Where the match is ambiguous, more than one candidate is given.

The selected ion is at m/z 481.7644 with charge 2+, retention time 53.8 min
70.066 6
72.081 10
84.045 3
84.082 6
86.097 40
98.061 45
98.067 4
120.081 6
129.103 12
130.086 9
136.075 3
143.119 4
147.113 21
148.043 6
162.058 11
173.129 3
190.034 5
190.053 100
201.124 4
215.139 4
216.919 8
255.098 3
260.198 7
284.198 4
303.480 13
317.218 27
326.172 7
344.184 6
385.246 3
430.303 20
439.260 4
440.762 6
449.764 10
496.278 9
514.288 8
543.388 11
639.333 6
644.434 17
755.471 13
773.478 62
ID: [Acetyl]-M[Oxidation]ETLLGIK
Match confidence: 98%
PTMs: acetylation on the N-terminus and oxidation on M1
Monoisotopic mass: 961.5154 Da
Precursor error: -1.2 ppm
Matched intensity: 74%
Bond coverage: 7 of 7
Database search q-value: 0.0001
Neutral mass: 961.514 Da
Stretches of unproven order: none
What each peak is: 190.053: b1, 773.478: y7, 86.097: imm L/I, 317.218: y3, 147.113: y1, 430.303: y4, 644.434: y6, 755.471: y7-18, 129.103: y1-18, 162.058: a1, 543.388: y5, 449.764: precursor-64(2+), 130.086: y1-17, 326.172: int(ETL-18), 260.198: y2, 344.184: int(ETL), 639.333: b6-64, 84.082: imm K-17, 215.139: int(TL), 284.198: int(LLG), 84.045: imm E-18, 385.246: int(TLLG), 255.098: b2-64

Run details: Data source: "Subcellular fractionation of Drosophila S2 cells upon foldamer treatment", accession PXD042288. Organism of origin: Drosophila melanogaster. Conditions of this sample: material: cultured cells; medium: Schneider's Drosophila medium; time: 48 h. Digest: trypsin. The fragmentation method was HCD, and the measurements were made on Q Exactive HF.